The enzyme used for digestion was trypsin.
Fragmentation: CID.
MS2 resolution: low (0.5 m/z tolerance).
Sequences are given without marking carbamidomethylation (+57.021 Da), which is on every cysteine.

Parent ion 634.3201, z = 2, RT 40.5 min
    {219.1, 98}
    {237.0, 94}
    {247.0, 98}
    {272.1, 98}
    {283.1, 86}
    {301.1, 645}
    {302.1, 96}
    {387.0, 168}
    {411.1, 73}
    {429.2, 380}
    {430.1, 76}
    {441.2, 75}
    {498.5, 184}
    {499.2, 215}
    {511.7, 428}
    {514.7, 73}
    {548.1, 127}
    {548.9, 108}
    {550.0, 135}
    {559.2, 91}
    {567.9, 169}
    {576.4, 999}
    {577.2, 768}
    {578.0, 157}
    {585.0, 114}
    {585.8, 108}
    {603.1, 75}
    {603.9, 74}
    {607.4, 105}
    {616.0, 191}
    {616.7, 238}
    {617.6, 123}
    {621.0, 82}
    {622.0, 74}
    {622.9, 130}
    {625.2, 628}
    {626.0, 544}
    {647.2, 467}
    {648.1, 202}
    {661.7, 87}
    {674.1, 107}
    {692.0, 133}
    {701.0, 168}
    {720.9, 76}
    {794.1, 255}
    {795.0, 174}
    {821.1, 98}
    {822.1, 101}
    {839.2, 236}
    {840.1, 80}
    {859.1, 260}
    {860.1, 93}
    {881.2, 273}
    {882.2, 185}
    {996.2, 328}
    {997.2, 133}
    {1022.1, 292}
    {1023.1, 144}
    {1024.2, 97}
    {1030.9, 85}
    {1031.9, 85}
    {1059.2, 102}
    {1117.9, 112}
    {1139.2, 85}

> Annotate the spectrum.
301.1 [y3 +PGK]; 429.2 [y4 +K]; 576.4 [y5 +F]; 647.2 [y6 +A]; 794.1 [y7 +F]; 881.2 [y8 +S]; 441.2 [y8++]; 996.2 [y9 +D]; 498.5 [y9++]; 272.1 [b3 +DGV]; 387.0 [b4 +D]; 621.0 [b6 +SF]; 692.0 [b7 +A]; 839.2 [b8 +F]; 283.1 [y3-H2O]; 411.1 [y4-H2O]; 559.2 [y5-NH3]; 603.1 [b6-H2O]; 674.1 [b7-H2O]; 821.1 [b8-H2O]; 625.2 [precursor-H2O++]; 430.1 [y4 iso1]; 648.1 [y6 iso1]; 840.1 [b8 iso1]; 882.2 [y8 iso1]; 997.2 [y9 iso1]

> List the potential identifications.
DGVDSFAFKPGK
Chance of being right: 0.99
Runners-up: nothing close

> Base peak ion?
Assignment for m/z 576.4: y5, i.e. the last 5 residues (FKPGK), charge 1+.

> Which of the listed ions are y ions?
y3, y4, y5, y6, y7, y8 and y9.

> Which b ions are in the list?
b3, b4, b6, b7 and b8.